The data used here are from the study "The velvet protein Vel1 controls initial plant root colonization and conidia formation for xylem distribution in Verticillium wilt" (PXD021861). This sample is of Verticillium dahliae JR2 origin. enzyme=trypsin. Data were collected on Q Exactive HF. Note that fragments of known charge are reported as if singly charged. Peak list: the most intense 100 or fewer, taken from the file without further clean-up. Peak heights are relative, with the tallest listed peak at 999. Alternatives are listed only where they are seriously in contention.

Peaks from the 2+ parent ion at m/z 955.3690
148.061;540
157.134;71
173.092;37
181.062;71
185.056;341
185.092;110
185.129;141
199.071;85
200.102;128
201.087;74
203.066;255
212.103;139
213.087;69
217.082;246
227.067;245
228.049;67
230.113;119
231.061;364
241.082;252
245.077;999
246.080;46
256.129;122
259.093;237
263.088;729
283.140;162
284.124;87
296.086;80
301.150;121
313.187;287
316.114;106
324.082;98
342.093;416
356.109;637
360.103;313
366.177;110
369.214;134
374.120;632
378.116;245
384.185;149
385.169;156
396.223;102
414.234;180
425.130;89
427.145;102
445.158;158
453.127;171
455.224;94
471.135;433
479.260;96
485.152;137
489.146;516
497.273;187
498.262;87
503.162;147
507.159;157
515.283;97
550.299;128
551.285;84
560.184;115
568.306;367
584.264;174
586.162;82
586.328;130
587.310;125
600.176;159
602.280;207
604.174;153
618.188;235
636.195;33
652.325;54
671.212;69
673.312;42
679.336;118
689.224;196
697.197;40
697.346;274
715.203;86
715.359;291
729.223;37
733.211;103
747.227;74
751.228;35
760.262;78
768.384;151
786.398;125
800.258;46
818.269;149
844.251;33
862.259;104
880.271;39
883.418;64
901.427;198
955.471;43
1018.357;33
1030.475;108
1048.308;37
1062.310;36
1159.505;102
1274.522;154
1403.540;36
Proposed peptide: IAQTTAEADEEDEEDDE (confidence 0.99)
Molecular formula: C74H112N18O41
Theoretical neutral mass: 1908.7232 Da
Precursor error: +0.1 ppm
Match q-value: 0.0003
Protein match: 40S ribosomal protein S19 (BJF96_g7062, A0A2J8BY13)
Organism: Verticillium dahliae
Peak identities: 148.061 = y1, 263.088 = y2, 378.116 = y3, 507.159 = y4, 636.195 = y5, 751.228 = y6, 880.271 = y7, 185.129 = b2, 313.187 = b3, 414.234 = b4, 515.283 = b5, 586.328 = b6, 715.359 = b7, 786.398 = b8, 901.427 = b9, 1030.475 = b10, 1159.505 = b11, 1274.522 = b12, 245.077 = y2-18, 360.103 = y3-18, 489.146 = y4-18, 618.188 = y5-18, 733.211 = y6-18, 862.259 = y7-18, 396.223 = b4-18, 497.273 = b5-18, 498.262 = b5-17, 568.306 = b6-18, 697.346 = b7-18, 768.384 = b8-18, 883.418 = b9-18, 157.134 = a2, 173.092 = internal-TA, 200.102 = internal-AQ, 201.087 = internal-AE, 203.066 = internal-DD-28, 212.103 = internal-QT-18, 230.113 = internal-QT, 231.061 = internal-DD, 241.082 = internal-EE-18, 259.093 = internal-EE, 283.140 = internal-AQT-18, 301.150 = internal-AQT, 316.114 = internal-EAD, 356.109 = internal-DEE-18, 374.120 = internal-DEE, 445.158 = internal-EADE, 503.162 = internal-EEDE, 246.080 = y2-18 iso1